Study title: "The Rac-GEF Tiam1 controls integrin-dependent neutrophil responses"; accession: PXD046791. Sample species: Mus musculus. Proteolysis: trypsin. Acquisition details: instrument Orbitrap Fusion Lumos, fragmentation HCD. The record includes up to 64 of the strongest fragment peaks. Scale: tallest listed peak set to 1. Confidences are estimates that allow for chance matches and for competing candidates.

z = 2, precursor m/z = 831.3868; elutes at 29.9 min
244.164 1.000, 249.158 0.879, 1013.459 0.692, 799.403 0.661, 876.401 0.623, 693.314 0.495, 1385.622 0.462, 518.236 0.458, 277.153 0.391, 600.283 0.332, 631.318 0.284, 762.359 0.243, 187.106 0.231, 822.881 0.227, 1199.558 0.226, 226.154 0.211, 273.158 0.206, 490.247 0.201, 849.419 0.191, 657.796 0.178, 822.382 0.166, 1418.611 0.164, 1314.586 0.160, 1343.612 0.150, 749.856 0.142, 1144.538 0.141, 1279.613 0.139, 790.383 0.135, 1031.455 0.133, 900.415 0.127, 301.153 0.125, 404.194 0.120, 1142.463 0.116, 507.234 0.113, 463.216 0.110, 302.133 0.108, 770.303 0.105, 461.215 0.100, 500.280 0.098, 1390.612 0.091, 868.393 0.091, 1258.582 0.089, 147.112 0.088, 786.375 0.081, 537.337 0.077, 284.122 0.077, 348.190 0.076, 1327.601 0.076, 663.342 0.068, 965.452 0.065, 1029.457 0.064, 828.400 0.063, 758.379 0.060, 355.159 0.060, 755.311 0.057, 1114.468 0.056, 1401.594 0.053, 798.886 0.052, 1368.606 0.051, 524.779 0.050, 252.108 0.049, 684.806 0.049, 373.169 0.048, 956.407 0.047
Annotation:
m/z 147.11: y1+
m/z 244.16: y2+
m/z 404.19: y3+
m/z 461.22: y4+
m/z 518.24: y5+
m/z 631.32: y6+
m/z 762.36: y7+
m/z 876.40: y8+
m/z 1013.46: y9+
m/z 507.23: y9++
m/z 1199.56: y10+
m/z 600.28: y10++
m/z 1314.59: y11+
m/z 657.80: y11++
m/z 1385.62: y12+
m/z 693.31: y12++
m/z 749.86: y13++
m/z 277.15: b2+
m/z 348.19: b3+
m/z 463.22: b4+
m/z 786.38: b6+
m/z 900.42: b7+
m/z 1031.46: b8+
m/z 1144.54: b9+
m/z 1258.58: b11+
m/z 1418.61: b12+
m/z 226.15: y2-H2O+
m/z 373.17: y7-NH3++
m/z 1368.61: y12-NH3+
m/z 684.81: y12-NH3++
m/z 1401.59: b12-NH3+
m/z 249.16: a2+
m/z 758.38: a6+
m/z 1390.61: a12+
m/z 822.38: parent-H2O++
m/z 822.88: parent-NH3++
m/z 252.11: HN internal
m/z 302.13: DK[+58.0055] internal
Suggested sequence: YIADK[+58.0055]HNMLGGC[+57.0215]PK
Confidence in the match: 0.75
Alternatives: something else 0.25